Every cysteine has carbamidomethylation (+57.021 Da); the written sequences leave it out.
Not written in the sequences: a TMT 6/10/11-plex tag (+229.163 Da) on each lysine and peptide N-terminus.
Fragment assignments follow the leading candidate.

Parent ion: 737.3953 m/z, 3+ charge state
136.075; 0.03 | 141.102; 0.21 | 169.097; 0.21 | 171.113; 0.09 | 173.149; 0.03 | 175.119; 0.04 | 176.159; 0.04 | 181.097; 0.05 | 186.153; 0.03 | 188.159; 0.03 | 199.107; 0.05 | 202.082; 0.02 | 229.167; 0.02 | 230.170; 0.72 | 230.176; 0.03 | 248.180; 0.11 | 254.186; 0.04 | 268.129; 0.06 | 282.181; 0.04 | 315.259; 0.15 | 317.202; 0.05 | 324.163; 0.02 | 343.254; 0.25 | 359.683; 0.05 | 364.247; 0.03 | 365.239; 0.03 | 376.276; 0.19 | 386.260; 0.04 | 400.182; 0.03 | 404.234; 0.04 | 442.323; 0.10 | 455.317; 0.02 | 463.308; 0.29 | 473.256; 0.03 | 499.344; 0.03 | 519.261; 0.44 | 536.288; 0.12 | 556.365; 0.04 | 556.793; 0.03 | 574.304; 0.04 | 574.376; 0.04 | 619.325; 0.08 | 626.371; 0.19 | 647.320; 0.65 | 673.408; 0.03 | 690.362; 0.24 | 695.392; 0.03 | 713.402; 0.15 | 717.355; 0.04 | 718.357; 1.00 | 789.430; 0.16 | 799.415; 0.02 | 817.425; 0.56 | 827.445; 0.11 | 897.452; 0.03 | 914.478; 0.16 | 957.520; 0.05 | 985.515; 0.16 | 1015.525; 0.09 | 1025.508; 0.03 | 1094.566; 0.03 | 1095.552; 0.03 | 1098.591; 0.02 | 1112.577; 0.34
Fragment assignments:
  136.075 imm. Y
  141.102 int. PA-CO
  169.097 int. PA
  171.113 int. AV
  181.097 int. PT-H2O
  199.107 int. PT
  202.082 int. SN
  230.170 intact tag
  282.181 int. PAI
  317.202 b1
  376.276 y1
  400.182 int. PTSN
  404.234 b2
  463.308 y2
  519.261 b3
  556.793 y8^2
  619.325 a4
  626.371 y3
  647.320 b4
  690.362 a5
  695.392 y4-H2O
  713.402 y4
  718.357 b5
  789.430 a6
  799.415 b6-H2O
  817.425 b6
  827.445 y5
  897.452 b7-NH3
  914.478 b7
  957.520 a8
  985.515 b8
  1015.525 y7
  1094.566 y8-H2O
  1095.552 y8-NH3
  1098.591 b9
  1112.577 y8
Proposed peptide: SSDQAVPAIPTSNSYSK [0.99]
Chemical formula: C90[13C]8H158N22[15N]2O33
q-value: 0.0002
Species: Rattus norvegicus
Order not fixed by the main ion series: T11-S12

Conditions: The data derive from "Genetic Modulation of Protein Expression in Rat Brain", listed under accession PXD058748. The sample is from Rattus norvegicus. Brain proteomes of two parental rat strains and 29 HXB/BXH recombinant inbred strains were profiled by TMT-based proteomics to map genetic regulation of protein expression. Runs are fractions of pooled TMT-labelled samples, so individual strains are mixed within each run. Experimental condition: material: whole brain. Cleavage enzyme: trypsin. Which instrument and fragmentation? Orbitrap Fusion and HCD.